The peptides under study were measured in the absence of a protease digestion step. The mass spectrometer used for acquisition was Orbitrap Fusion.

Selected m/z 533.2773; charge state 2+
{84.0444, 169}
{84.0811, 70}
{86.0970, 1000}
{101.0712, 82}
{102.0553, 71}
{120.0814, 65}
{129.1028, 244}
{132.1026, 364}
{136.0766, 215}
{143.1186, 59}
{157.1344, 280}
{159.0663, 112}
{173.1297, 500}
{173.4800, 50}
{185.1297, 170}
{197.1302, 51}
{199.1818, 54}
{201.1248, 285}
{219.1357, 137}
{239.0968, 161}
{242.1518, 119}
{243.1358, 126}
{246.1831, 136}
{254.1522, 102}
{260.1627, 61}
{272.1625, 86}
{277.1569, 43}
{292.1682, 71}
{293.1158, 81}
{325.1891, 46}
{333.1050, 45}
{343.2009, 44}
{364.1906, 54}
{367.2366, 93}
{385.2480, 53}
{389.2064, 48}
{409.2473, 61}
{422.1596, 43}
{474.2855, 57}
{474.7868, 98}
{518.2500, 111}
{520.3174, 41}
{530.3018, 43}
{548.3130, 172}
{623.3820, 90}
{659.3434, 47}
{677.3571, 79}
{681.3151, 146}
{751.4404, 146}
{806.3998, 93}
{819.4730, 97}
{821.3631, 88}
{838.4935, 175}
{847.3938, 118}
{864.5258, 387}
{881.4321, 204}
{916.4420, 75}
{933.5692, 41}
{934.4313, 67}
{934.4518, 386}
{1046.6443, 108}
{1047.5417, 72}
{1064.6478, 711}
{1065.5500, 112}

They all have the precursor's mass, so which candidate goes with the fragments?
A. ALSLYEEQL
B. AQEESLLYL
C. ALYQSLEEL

ALSLYEEQL, choice A. The b and y ion matches total 13 for A, 2 for B and 4 for C.

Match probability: 99%
Fragment ions:
84.0444,imm(E-18)
86.0970,imm(L/I)
101.0712,imm(Q)
102.0553,imm(E)
132.1026,y1
136.0766,imm(Y)
157.1344,a2
185.1297,b2
242.1518,y2-18
243.1358,y2-17
254.1522,b3-18
260.1627,y2
272.1625,b3
277.1569,int. LY
293.1158,int. YE
364.1906,int. SLY
367.2366,b4-18
385.2480,b4
389.2064,y3
422.1596,int. YEE
518.2500,y4
520.3174,a5
530.3018,b5-18
548.3130,b5
659.3434,b6-18
677.3571,b6
681.3151,y5
806.3998,b7
881.4321,y7
916.4420,b8-18
934.4518,b8
1065.5500,precursor
Probable second peptide in the scan: SLLQTLYKV (2+), giving b2 201.1248, y2 246.1831, y3 409.2473, y5 623.3820, y6 751.4404, b7 819.4730, y7 864.5258